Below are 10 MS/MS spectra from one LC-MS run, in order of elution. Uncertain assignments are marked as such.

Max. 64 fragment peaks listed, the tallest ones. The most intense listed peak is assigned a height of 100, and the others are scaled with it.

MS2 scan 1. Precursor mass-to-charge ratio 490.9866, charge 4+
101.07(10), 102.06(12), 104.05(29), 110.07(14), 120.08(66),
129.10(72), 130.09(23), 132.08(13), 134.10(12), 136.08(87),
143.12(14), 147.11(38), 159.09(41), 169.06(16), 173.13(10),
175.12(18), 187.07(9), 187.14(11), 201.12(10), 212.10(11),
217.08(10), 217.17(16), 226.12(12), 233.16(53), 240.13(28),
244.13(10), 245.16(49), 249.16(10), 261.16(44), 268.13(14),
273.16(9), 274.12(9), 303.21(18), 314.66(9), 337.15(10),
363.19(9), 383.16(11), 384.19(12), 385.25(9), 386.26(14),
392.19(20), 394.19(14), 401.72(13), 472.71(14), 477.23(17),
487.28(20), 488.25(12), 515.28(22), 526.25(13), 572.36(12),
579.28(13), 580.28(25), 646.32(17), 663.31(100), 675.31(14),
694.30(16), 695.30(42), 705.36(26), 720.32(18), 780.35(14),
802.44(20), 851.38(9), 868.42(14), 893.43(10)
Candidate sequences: {"KGTDIMYTGTLDC[+57.0215]W[+15.9949]RK": "40%"}
Assignments:
136.08 → imm(Y)
129.10 → y(1)-H2O
159.09 → imm(W)
147.11 → y(1)
104.05 → imm(M)
130.09 → y(1)-NH3
515.28 → b(5)
487.28 → y(3)-H2O
303.21 → y(2)
646.32 → b(6)
780.35 → y(5)
526.25 → y(8)++
384.19 → b(4)-H2O
893.43 → y(6)
314.66 → b(6)-H2O++

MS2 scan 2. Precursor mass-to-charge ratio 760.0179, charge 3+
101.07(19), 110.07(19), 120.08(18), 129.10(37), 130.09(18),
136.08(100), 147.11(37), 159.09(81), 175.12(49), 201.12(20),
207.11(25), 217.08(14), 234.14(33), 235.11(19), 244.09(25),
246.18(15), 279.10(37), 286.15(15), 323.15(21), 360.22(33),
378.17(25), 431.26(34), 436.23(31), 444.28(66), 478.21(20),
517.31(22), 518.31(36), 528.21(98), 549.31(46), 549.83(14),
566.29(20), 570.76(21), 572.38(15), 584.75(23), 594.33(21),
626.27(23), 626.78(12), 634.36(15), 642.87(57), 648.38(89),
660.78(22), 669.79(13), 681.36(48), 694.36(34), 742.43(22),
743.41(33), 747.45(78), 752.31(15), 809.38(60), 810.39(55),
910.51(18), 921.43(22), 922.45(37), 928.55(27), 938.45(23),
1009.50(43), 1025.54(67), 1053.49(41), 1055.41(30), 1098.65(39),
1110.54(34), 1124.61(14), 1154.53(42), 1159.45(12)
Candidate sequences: {"[+27.9949]-FQSSHHSTDITSLDQYVER": "85%"}
Modified residues: formylation on the N-terminus; Chemical formula: C97H144N28O36; Precursor mass error: +0.9 ppm; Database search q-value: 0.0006
Assignments:
136.08 → imm(Y)
528.21 → b(9)++
809.38 → y(6)
175.12 → y(1)
1009.50 → y(8)
922.45 → y(7)
1110.54 → y(9)
694.36 → y(5)
1055.41 → b(9)
584.75 → b(10)++
626.27 → b(11)-H2O++
566.29 → y(4)
110.07 → imm(H)
101.07 → imm(Q)
120.08 → imm(F)
752.31 → b(6)
286.15 → y(2)-H2O
669.79 → b(12)-H2O++

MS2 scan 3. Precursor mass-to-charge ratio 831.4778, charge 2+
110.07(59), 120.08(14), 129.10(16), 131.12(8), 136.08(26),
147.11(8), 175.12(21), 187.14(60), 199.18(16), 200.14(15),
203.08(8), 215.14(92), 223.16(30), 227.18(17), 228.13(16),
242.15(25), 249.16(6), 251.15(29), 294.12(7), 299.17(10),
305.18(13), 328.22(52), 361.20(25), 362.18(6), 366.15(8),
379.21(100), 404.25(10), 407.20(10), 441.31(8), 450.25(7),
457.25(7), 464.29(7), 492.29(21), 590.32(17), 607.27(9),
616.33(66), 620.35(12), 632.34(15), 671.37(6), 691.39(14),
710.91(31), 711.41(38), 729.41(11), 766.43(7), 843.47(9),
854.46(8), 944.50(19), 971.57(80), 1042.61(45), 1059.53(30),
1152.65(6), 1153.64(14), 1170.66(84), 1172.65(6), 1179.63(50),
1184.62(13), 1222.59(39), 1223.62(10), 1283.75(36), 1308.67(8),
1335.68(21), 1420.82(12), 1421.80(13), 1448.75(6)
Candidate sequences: {"LQHIQAPLSWTLVR": "90%"}
Modified residues: none; Chemical formula: C77H124N22O19; Precursor mass error: -0.2 ppm; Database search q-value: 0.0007
Assignments:
379.21 → b(3)
215.14 → int(TL)
1170.66 → y(10)
971.57 → y(8)
187.14 → int(TL-CO)
110.07 → imm(H)
1042.61 → y(9)
711.41 → y(12)++ M+1
1283.75 → y(11)
710.91 → y(12)++
223.16 → int(HI-CO)
251.15 → int(HI)
242.15 → b(2)
361.20 → b(3)-H2O
175.12 → y(1)
492.29 → b(4)
691.39 → b(6)
1153.64 → y(10)-NH3
620.35 → b(5)
1420.82 → y(12)
766.43 → y(13)-NH3++
464.29 → a(4)
450.25 → int(HIQA)
362.18 → b(3)-NH3
1152.65 → y(10)-H2O

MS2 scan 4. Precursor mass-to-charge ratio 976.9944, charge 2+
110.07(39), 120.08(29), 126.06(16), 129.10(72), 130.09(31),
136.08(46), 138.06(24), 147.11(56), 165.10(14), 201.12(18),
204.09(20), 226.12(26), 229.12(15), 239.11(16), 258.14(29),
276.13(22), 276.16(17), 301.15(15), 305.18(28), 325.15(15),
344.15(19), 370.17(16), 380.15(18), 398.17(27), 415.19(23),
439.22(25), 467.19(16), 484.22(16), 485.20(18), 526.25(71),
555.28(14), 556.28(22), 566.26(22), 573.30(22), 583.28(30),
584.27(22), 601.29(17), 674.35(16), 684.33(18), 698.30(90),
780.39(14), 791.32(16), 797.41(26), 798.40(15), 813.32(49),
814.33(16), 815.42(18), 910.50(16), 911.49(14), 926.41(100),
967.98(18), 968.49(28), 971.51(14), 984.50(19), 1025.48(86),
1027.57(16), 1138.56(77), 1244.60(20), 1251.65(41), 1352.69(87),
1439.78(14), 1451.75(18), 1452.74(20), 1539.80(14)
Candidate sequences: {"K[+27.9949]SGNSVTLLVLDGDSYEK": "50%", "[+27.9949]-KSGNSVTLLVLDGDSYEK": "40%"}
Same sequence; the site is what is uncertain.
Assignments under the best match:
926.41 → y(8)
698.30 → y(6)
1352.69 → y(12)
1025.48 → y(9)
1138.56 → y(10)
129.10 → a(1)
526.25 → y(4)
147.11 → y(1)
813.32 → y(7)
136.08 → imm(Y)
1251.65 → y(11)
130.09 → y(1)-NH3
583.28 → b(6)-H2O
258.14 → y(2)-H2O
968.49 → p-NH3++
398.17 → b(4)-NH3
226.12 → b(2)-H2O
797.41 → b(8)-H2O
439.22 → y(3)
415.19 → b(4)
584.27 → b(6)-NH3
573.30 → a(6)
1452.74 → y(13) M+1
684.33 → b(7)-H2O
815.42 → b(8)
1451.75 → y(13)
485.20 → b(5)-NH3
201.12 → int(VT)
967.98 → p-H2O++
601.29 → b(6)
276.16 → y(2)
910.50 → b(9)-H2O
484.22 → b(5)-H2O
229.12 → int(LD)
798.40 → b(8)-NH3
301.15 → b(3)
911.49 → b(9)-NH3

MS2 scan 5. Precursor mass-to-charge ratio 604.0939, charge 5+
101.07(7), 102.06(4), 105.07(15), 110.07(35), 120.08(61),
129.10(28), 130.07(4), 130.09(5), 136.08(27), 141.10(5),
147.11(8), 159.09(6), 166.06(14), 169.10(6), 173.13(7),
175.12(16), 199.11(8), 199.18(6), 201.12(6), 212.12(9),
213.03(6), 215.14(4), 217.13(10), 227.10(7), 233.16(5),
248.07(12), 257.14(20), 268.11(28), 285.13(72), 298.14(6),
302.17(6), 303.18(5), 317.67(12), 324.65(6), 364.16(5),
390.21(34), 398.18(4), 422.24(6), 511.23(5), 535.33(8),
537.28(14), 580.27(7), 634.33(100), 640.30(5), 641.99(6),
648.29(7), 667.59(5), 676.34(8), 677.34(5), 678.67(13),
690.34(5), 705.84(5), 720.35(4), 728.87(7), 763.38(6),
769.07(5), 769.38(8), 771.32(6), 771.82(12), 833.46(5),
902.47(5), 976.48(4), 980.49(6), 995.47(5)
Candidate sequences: {"FHPEHFLDAQGHFVKPEAFM[+15.9949]PFSAGR at M+1": "80%", "FHPEHFLDAQGHFVKP[+15.9949]EAFMPFSAGR at M+1": "10%"}
Same sequence; the site is what is uncertain.
Assignments under the best match:
634.33 → y(6)
285.13 → b(2)
120.08 → imm(F)
110.07 → imm(H)
390.21 → y(4)
257.14 → a(2)
175.12 → y(1)
537.28 → y(5)
317.67 → y(6)++
199.11 → int(PE-CO)
648.29 → b(5)
227.10 → int(PE)
101.07 → imm(Q)
298.14 → int(PEA)
324.65 → b(5)++
677.34 → y(12)++
511.23 → b(4)
364.16 → int(HPE)
640.30 → b(11)++
303.18 → y(3)
398.18 → b(6)++
102.06 → imm(E)

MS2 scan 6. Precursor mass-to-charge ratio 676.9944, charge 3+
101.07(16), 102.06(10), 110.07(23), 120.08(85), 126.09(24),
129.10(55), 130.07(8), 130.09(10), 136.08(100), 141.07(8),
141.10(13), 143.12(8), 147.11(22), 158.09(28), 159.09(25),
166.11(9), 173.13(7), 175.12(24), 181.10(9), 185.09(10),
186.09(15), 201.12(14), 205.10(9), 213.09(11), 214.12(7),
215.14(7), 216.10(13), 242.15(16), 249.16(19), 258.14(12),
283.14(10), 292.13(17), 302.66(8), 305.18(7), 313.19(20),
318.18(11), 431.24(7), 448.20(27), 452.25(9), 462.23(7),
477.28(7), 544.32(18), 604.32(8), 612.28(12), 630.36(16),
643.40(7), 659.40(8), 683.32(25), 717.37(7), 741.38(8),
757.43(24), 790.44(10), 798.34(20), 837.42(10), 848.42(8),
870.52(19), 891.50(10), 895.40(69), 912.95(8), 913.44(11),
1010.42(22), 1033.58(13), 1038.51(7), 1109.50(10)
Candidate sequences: {"FGIAAKYQVDHDAC[+57.0215]FSAK at M+1": "90%"}
Modified residues: carbamidomethylation on C14; Chemical formula: C91H134N24O27S
Assignments:
136.08 → imm(Y)
120.08 → imm(F)
129.10 → y(1)-H2O
683.32 → y(6)
110.07 → imm(H)
147.11 → y(1)
313.19 → int(GIAA)
798.34 → y(7)
101.07 → imm(Q)
242.15 → int(GIA)
201.12 → y(2)-NH3
612.28 → y(5)
318.18 → b(3)
130.09 → y(1)-NH3
205.10 → b(2)
452.25 → y(4)
431.24 → b(8)-H2O++
305.18 → y(3)

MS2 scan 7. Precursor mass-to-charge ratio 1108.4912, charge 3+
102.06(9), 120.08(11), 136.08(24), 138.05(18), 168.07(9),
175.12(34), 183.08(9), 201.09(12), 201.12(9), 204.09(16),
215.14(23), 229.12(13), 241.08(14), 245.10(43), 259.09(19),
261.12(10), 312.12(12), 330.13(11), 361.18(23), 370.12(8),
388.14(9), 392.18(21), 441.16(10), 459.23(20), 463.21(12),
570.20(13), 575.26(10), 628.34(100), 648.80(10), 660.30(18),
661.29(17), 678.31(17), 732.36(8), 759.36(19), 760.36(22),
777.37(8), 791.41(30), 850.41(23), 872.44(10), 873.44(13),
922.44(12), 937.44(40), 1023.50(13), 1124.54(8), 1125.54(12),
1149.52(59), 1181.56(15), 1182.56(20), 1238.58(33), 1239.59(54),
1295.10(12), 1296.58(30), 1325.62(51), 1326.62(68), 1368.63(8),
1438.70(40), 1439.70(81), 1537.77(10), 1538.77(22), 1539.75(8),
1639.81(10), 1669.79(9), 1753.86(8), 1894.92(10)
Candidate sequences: {"EAEEEFWQN[+0.9840]QHPQPYIFPDSPGGTSFER": "45%", "EAEEEFWQNQ[+0.9840]HPQPYIFPDSPGGTSFER": "20%", "EAEEEFWQ[+0.9840]NQHPQPYIFPDSPGGTSFER": "15%", "EAEEEFWQNQHPQ[+0.9840]PYIFPDSPGGTSFER": "5%"}
Same sequence; the site is what is uncertain.
Assignments under the best match:
1149.52 → y(11)
937.44 → y(9)
175.12 → y(1)
1296.58 → y(12)
136.08 → imm(Y)
850.41 → y(8)
570.20 → b(5)-H2O
201.09 → b(2)
312.12 → b(3)-H2O
1295.10 → y(22)++
120.08 → imm(F)
330.13 → b(3)
648.80 → y(12)++
575.26 → y(11)++
441.16 → b(4)-H2O
261.12 → y(4)-NH3++
1669.79 → y(15)
388.14 → int(EEE)
102.06 → a(1)
183.08 → b(2)-H2O
370.12 → int(EEE-H2O)
1368.63 → y(23)++

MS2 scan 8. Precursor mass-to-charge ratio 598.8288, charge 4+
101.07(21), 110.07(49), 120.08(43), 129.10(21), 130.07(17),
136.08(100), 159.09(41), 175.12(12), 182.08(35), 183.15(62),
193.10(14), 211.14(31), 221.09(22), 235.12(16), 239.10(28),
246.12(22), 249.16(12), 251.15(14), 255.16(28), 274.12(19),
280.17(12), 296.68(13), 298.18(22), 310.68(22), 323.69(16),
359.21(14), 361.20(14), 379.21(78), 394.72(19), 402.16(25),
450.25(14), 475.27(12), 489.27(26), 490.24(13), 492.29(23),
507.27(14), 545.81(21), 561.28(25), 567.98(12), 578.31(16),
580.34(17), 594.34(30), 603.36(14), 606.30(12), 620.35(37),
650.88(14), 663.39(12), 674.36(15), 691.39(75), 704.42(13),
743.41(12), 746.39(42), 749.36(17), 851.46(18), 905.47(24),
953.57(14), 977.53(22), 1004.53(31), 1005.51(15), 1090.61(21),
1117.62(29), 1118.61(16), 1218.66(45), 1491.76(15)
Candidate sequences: {"LQHIQAPLSWTLVRPHIYGY": "99%"}
Modified residues: none; Chemical formula: C114H170N30O27; Precursor mass error: +0.4 ppm; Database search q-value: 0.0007; Termini: one end was not made by the enzyme
Assignments:
136.08 → imm(Y)
379.21 → b(3)
691.39 → b(6)
183.15 → int(PL-CO)
110.07 → imm(H)
1218.66 → y(10)
746.39 → y(12)++
159.09 → imm(W)
620.35 → b(5)
182.08 → y(1)
211.14 → int(PL)
1004.53 → y(8)
1117.62 → y(9)
239.10 → y(2)
402.16 → y(3)
905.47 → y(7)
492.29 → b(4)
298.18 → int(PLS)
246.12 → int(SW-CO)
221.09 → y(2)-H2O
310.68 → b(5)++
101.07 → imm(Q)
394.72 → b(7)++
274.12 → int(SW)
851.46 → y(14)++
749.36 → y(6)
235.12 → int(PH)
674.36 → b(6)-NH3
1491.76 → y(12)
361.20 → b(3)-H2O
251.15 → int(HI)
507.27 → int(QHIQ)
450.25 → int(HIQA)
280.17 → int(PLS-H2O)
567.98 → y(14)+++
663.39 → a(6)

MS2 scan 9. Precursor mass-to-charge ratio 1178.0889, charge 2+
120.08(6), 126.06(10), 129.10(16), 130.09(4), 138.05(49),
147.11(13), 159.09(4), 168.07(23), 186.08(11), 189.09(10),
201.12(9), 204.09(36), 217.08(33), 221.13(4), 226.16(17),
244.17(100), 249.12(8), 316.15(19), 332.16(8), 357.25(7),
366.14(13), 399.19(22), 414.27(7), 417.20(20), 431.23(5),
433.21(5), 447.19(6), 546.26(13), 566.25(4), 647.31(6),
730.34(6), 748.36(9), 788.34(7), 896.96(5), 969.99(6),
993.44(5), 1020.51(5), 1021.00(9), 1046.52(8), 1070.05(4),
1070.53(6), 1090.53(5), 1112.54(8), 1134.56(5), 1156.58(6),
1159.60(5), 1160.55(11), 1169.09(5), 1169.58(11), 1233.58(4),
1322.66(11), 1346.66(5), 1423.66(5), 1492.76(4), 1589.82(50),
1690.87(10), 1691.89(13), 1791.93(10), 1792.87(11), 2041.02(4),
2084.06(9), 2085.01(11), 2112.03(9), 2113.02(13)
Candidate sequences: no confident match

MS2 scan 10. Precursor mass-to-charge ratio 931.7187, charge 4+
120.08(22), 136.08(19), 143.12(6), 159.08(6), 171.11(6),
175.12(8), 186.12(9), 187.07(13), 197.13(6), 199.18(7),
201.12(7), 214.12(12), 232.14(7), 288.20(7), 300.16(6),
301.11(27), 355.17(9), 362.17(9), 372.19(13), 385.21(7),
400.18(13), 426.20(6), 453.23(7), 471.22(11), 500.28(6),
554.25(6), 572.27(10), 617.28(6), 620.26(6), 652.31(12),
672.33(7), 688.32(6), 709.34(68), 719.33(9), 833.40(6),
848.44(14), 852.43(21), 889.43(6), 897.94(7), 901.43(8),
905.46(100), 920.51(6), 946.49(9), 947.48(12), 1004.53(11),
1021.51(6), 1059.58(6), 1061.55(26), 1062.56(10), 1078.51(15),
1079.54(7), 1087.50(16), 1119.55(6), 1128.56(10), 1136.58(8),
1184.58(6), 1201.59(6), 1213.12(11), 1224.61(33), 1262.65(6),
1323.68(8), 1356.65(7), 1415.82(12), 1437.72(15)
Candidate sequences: {"GENVATTEVADIVGLVDFVEEVNVYGVPVPGH[+57.0215]EGR": "60%", "GENVATTEVADIVGLVDFVEEVNVYGVPVPGHE[+57.0215]GR": "10%"}
Same sequence; the site is what is uncertain.
Assignments under the best match:
905.46 → y(8)
709.34 → y(6)
1224.61 → y(11)
301.11 → b(3)
1061.55 → y(10)
120.08 → imm(F)
136.08 → imm(Y)
1087.50 → b(11)
1078.51 → y(19)++
1437.72 → y(13)
372.19 → a(4)
400.18 → b(4)
187.07 → b(2)
214.12 → int(NV)
947.48 → y(17)++
1213.12 → y(22)++
1004.53 → y(9)
471.22 → b(5)
572.27 → b(6)
186.12 → int(NV-CO)
355.17 → y(6)++
1323.68 → y(12)
901.43 → b(9)
175.12 → y(1)
453.23 → y(8)++
232.14 → y(2)
897.94 → y(16)++
385.21 → int(DIVG)
1356.65 → b(14)
1184.58 → y(21)++
143.12 → int(VA-CO)
171.11 → int(VA)
159.08 → a(2)
889.43 → y(16)-NH3++
554.25 → b(6)-H2O
300.16 → int(EVA)
197.13 → int(VP)
1262.65 → y(23)++
1119.55 → y(20)-NH3++

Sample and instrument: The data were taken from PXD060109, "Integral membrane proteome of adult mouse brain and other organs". Biological source: Mus musculus. Recorded for this sample: genotype: wild type; material: kidney; extract: integral membrane fraction (carbonate-extracted); time: adult. Proteolytic enzyme: trypsin.